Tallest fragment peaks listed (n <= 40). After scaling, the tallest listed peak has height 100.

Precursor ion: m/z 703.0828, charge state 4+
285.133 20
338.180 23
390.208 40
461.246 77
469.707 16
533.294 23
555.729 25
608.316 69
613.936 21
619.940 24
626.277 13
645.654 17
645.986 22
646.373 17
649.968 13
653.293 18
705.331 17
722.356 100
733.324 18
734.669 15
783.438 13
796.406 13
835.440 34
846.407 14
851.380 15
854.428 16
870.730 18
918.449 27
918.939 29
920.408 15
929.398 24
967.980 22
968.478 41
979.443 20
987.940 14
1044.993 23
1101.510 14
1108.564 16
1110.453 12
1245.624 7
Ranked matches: {"TVHFHDNSGDVFHAHSSVLNFATNR": "strong, 90%"}
Modified residues: none; Monoisotopic mass: 2808.3117 Da; Precursor mass error: -3.4 ppm; Matched intensity: 57%; Species: Homo sapiens; Observed mass: 2808.302 Da
Interpreted peaks:
ion	m/z
int(HF)	285.13
b3	338.18
y3	390.21
y4	461.25
b8^2	469.71
b10^2	555.73
y5	608.32
y6-NH3	705.33
y6	722.36
b20^3	734.67
y7	835.44
b7	851.38
b8-H2O	920.41
b17-H2O^2	929.40
b18^2	987.94
b20^2	1101.51
y10	1108.56
b10	1110.45
y11	1245.62

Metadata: The analysed material came from Homo sapiens. The sample: strain: K562; treatment: none (nuclear proteome); extract: nuclear extract, FASP digest; method: label-free, SAX fractionation; fraction: SAX pH 5. MS2 fragmentation method: HCD.